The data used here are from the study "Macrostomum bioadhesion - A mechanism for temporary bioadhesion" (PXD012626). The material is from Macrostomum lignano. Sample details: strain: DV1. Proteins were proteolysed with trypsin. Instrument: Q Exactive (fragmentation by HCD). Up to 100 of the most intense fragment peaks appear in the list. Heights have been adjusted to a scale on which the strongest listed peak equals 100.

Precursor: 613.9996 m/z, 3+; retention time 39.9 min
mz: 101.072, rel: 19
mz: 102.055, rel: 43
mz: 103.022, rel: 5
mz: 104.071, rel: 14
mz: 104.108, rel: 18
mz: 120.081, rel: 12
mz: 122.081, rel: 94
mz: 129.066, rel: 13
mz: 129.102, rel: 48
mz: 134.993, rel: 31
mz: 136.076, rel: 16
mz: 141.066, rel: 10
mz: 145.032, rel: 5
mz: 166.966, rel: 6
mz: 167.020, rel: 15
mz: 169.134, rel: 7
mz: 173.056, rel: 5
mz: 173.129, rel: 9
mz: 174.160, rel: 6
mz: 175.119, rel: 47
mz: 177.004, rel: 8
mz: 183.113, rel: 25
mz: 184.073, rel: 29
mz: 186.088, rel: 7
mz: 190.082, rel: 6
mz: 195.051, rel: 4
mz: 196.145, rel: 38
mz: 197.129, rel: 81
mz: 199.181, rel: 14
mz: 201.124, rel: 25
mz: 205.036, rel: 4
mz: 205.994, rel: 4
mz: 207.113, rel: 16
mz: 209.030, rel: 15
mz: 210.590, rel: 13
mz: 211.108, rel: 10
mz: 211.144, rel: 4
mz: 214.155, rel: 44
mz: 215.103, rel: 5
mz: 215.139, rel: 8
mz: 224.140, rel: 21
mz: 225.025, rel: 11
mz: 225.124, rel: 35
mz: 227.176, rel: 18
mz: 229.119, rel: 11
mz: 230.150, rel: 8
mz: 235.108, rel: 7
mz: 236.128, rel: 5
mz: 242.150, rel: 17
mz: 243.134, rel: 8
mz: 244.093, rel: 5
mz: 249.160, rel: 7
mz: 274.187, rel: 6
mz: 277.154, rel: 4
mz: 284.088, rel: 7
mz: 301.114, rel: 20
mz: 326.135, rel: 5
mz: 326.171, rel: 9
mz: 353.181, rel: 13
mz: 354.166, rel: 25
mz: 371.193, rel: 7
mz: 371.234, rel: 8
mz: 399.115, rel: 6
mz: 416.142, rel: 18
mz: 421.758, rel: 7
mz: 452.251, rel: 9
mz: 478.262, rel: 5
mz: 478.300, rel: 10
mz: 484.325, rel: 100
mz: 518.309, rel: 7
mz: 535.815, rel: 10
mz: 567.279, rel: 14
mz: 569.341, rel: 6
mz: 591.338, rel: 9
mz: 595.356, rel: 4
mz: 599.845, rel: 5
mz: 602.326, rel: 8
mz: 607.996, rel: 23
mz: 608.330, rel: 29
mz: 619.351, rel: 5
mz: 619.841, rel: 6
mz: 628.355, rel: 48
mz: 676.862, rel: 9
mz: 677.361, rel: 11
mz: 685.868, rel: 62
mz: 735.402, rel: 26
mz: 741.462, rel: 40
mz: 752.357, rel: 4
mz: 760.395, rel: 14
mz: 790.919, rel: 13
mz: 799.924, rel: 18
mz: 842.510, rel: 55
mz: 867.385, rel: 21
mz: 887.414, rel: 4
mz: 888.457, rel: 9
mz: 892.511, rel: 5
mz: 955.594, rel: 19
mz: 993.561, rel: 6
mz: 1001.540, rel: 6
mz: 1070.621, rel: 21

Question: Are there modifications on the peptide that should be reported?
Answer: Modifications to report: none.

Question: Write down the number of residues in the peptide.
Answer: Its length is 16 residues.

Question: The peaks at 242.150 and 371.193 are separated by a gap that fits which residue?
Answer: Gap: 129.043 | Match: glutamate (E) | Residue mass: 129.043

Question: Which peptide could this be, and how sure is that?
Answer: QLEVDGQDLTKEPLVR
Estimated confidence: 99%

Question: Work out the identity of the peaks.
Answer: y1 (175.12) | y2 (274.19) | y4 (484.33) | y6 (741.46) | y6++ (371.23) | y7 (842.51) | y7++ (421.76) | y8 (955.59) | y8++ (478.30) | y9 (1070.62) | y9++ (535.82) | y10++ (599.85) | y11++ (628.36) | y12++ (685.87) | y13++ (735.40) | y14++ (799.92) | b2 (242.15) | b3 (371.19) | y5-H2O (595.36) | y11-H2O++ (619.35) | y11-NH3++ (619.84) | y12-H2O++ (676.86) | y12-NH3++ (677.36) | y14-H2O++ (790.92) | b2-H2O (224.14) | b2-NH3 (225.12) | b3-H2O (353.18) | b3-NH3 (354.17) | b4-H2O (452.25) | b5-H2O (567.28) | b7-H2O (752.36) | b8-H2O (867.39) | a1 (101.07) | a2 (214.16) | p-H2O+++ (608.00) | internal DG (173.06) | internal GQ (186.09) | internal LT-H2O (197.13) | internal EV-CO (201.12) | internal EV-H2O (211.11) | internal PL (211.14) | internal VD (215.10) | internal LT (215.14) | internal EV (229.12) | internal TK (230.15) | internal LE (243.13) | internal QD (244.09) | internal DGQ (301.11) | internal DGQD (416.14) | Imm-E (102.06) | p-H2O+++ isotope (608.33)